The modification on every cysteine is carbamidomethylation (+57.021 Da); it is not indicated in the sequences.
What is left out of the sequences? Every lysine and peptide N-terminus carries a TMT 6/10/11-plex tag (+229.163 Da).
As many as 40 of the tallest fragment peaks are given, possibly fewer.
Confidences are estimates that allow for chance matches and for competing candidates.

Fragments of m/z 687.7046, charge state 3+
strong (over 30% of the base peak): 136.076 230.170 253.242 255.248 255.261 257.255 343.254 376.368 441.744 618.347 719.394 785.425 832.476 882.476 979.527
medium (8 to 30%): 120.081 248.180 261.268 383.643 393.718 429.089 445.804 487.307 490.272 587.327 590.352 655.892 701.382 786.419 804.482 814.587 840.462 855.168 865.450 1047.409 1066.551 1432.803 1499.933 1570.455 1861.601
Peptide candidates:
1. LSGMTLYSPPPTNLQGR (very strong)
Elemental formula: C88[13C]4H150N23[15N]O27S
Theoretical neutral mass: 2060.0928 Da
Precursor mass error: -0.4 ppm
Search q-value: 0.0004
Residues the ladder does not order: S2-G3, P11-T12, N13-R17
Fragment ions: b5 719.39, y8 882.48, Y immonium 136.08, y7 785.43, b4 618.35, tag ion 230.17, y9 979.53, b6 832.48, y8(2+) 441.74, b1 343.25, b3 487.31, b5-H2O 701.38, y5 587.33, y8-NH3 865.45, a6 804.48, a4 590.35, y10 1066.55, y9(2+) 490.27

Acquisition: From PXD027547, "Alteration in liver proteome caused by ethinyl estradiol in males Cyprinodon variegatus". Organism of origin: Cyprinodon variegatus. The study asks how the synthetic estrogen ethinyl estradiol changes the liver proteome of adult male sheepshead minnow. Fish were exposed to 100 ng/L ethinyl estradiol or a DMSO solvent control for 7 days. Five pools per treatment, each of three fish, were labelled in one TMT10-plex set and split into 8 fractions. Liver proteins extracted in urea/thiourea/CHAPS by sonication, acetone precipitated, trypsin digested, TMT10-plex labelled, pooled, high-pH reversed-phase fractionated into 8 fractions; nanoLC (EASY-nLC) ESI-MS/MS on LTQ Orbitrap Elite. Sample conditions: run type: fraction series; material: liver; sex: male; TMT mix: 5 ethinyl estradiol 100 ng/L pools and 5 solvent control (DMSO) pools; time: 7 days exposure. The protein sample was treated with trypsin for digestion. Acquisition instrument: LTQ Orbitrap Elite.